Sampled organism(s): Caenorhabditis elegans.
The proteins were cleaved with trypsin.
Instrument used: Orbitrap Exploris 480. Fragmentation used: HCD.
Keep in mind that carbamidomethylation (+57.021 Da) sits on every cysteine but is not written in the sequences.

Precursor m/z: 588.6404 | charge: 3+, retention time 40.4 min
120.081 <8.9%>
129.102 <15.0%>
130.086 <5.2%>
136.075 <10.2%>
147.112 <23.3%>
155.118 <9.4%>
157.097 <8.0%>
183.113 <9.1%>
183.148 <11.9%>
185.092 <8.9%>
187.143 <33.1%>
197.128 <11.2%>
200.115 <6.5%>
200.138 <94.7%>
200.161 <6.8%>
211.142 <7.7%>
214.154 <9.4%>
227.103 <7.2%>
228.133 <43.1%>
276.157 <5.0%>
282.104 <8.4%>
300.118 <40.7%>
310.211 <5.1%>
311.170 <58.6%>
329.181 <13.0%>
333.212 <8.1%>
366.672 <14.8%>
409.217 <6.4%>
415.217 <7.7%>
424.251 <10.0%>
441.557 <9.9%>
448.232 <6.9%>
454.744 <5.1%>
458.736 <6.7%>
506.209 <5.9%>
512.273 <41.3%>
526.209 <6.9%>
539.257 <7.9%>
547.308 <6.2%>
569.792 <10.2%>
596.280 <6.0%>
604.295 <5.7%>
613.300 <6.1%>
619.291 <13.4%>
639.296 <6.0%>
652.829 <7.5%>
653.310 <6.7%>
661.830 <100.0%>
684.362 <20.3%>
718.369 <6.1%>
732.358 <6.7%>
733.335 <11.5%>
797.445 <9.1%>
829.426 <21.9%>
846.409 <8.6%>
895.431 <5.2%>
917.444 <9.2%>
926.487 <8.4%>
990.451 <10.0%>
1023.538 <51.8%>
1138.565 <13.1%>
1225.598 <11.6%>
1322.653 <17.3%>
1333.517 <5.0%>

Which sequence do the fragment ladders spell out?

The precursor appears at m/z 588.6404 with charge 3+; its neutral mass is 1762.899 Da.

Start at 19.018 (water plus a proton) and follow the y series from the C-terminus:
y1 147.112: +128.094 = K
y3 333.212: +186.100 = a gap that may be S + V (this step gives no order)
y4 448.232: +115.020 = D
y5 547.308: +99.076 = V
y6 684.362: +137.054 = H
y7 797.445: +113.083 = L/I
y8 926.487: +129.042 = E
y9 1023.538: +97.051 = P
y10 1138.565: +115.027 = D
y11 1225.598: +87.033 = S
y12 1322.653: +97.055 = P
Final y -> MH+: 441.25 = a gap of unknown composition

Here is the b series, read from the N-terminus and starting from a proton (1.007):
b2 228.133: +227.126 = a gap that may be A + R, or L/I + N, or Q + V (this step gives no order)
b3 329.181: +101.048 = T

Given the precursor mass, the b ion at 329.181 and the y ion at 1322.653 break bonds that are 113.08 apart: L/I

Putting the steps together: <gap 227.126>TLPSDPELHVD<gap 186.100>K. This is not a full sequence. Leu and Ile weigh the same, so both are written L.

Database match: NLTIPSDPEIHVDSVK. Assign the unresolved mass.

227.126: NL, 227.127 by calculation
186.100: SV, 186.100 by calculation
Peptide mass: 1762.910 Da (calculated).

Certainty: probable, 90%
Ion assignments:
y1-H2O+ 129.102
y1-NH3+ 130.086
y1+ 147.112
internal PS-CO 157.097
internal IP-CO 183.148
internal PS 185.092
a2+ 200.138
internal IP 211.142
internal PE 227.103
b2+ 228.133
internal PSD-H2O 282.104
internal PSD 300.118
b3-H2O+ 311.170
b3+ 329.181
y3+ 333.212
b4-H2O+ 424.251
y4+ 448.232
y8-H2O++ 454.744
y9++ 512.273
internal PSDPE 526.209
y5+ 547.308
y10++ 569.792
y11-H2O++ 604.295
y11++ 613.300
internal PSDPEI 639.296
y12-H2O++ 652.829
y12-NH3++ 653.310
y12++ 661.830
y6+ 684.362
y13++ 718.369
y7+ 797.445
y8+ 926.487
y9+ 1023.538
y10+ 1138.565
y11+ 1225.598
y12+ 1322.653